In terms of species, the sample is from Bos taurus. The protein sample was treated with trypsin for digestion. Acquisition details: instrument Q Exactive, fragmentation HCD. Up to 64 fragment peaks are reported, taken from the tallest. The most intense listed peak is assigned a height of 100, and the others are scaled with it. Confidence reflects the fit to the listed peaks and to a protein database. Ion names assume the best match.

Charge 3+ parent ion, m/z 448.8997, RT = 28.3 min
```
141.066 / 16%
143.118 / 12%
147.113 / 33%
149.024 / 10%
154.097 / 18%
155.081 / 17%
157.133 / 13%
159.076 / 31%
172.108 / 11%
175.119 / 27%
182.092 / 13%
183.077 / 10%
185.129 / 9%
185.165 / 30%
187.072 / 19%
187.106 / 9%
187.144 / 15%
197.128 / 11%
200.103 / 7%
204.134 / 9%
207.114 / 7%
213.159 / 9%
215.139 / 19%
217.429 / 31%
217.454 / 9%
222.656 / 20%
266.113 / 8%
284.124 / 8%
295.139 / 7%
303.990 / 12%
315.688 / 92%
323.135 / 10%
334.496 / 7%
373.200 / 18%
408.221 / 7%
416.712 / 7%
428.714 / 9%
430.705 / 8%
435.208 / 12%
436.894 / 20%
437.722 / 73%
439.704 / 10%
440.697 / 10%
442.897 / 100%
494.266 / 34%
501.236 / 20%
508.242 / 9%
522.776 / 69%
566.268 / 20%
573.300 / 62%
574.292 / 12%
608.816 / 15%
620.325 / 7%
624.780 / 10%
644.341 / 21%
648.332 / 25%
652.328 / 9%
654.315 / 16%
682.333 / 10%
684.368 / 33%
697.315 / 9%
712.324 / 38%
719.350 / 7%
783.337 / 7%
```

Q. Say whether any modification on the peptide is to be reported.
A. No, none.

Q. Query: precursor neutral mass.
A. 1343.677 Da [(m/z − 1.00728) × 3].

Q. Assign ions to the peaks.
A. {"int TG-H2O": 141.066, "int TG": 159.076, "a2": 172.108, "y1": 175.119, "b2-H2O": 182.092, "b2-NH3": 183.077, "int GE": 187.072, "b2": 200.103, "y3²⁺": 222.656, "b3-NH3": 284.124, "y5²⁺": 315.688, "y6²⁺": 373.200, "y7-H2O²⁺": 428.714, "y7²⁺": 437.722, "prec-H2O³⁺": 442.897, "y8²⁺": 494.266, "y9²⁺": 522.776, "y10²⁺": 573.300, "y11²⁺": 608.816, "b7-H2O": 697.315}

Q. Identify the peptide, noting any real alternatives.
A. QATGIEDGELRR, probability 99%

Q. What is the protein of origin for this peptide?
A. Cullin-4B (CUL4B, A0AAA9T9F6), residues 784 to 795.

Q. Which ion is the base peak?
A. Peak at m/z 442.897, assigned prec-H2O³⁺: the whole peptide after loss of water.

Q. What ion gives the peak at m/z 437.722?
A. m/z 437.722 is y7²⁺: the last 7 residues (EDGELRR), charge 2+.

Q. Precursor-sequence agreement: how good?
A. Theoretical m/z 448.9004; mass error -1.5 ppm.